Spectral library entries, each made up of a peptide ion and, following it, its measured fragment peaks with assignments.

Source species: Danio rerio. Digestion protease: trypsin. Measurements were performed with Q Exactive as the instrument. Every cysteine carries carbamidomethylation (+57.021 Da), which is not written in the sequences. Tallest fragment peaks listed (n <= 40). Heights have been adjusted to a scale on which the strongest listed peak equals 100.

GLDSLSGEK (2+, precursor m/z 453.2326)
86.097 / 100 [imm L/I]
143.118 / 51 [a2]
136.075 / 37
70.066 / 17
74.061 / 17
72.081 / 17
173.128 / 14 [int. SL-CO]
129.102 / 13 [y1-H2O]
171.112 / 12 [b2]
159.076 / 9
633.355 / 9
201.123 / 8 [int. SL]
492.255 / 8
735.347 / 8 [y7]
84.081 / 7 [imm K-NH3]
295.165 / 7
420.207 / 7 [y4]
187.144 / 7
175.119 / 7
147.112 / 7 [y1]
131.081 / 7
110.071 / 6
84.045 / 6 [imm E-H2O]
141.102 / 6
120.081 / 6
283.127 / 5
169.133 / 5
258.143 / 5 [a3]
620.324 / 5 [y6]
130.086 / 5 [y1-NH3]
101.071 / 4
533.305 / 4
102.055 / 4 [imm E]
197.128 / 4
333.176 / 4 [y3]
240.133 / 4
705.348 / 4
144.065 / 3
215.138 / 3
532.307 / 3
Assignment confidence: 99%

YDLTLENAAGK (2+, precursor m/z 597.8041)
86.097 / 100 [imm L/I]
136.076 / 61 [imm Y]
279.097 / 21 [b2]
120.081 / 20
185.164 / 19
129.102 / 18 [y1-H2O]
251.102 / 15 [a2]
110.072 / 13
84.081 / 12 [imm K-NH3]
135.080 / 12
803.423 / 10 [y8]
181.097 / 9
84.045 / 9 [imm E-H2O]
213.159 / 9
204.134 / 9 [y2]
702.377 / 9 [y7]
233.092 / 8
197.128 / 8 [int. LT-H2O]
253.129 / 8
589.293 / 8 [y6]
187.144 / 8 [int. LT-CO]
215.139 / 8 [int. LT]
201.123 / 8
147.113 / 7 [y1]
183.113 / 7
101.071 / 7
275.171 / 7 [y3]
131.081 / 6
175.119 / 6
169.133 / 6
173.128 / 6
159.076 / 6
102.055 / 6 [imm E]
460.252 / 6 [y5]
143.118 / 6
129.054 / 5
132.102 / 5
156.077 / 5
199.107 / 5
185.092 / 5
Assignment confidence: 99%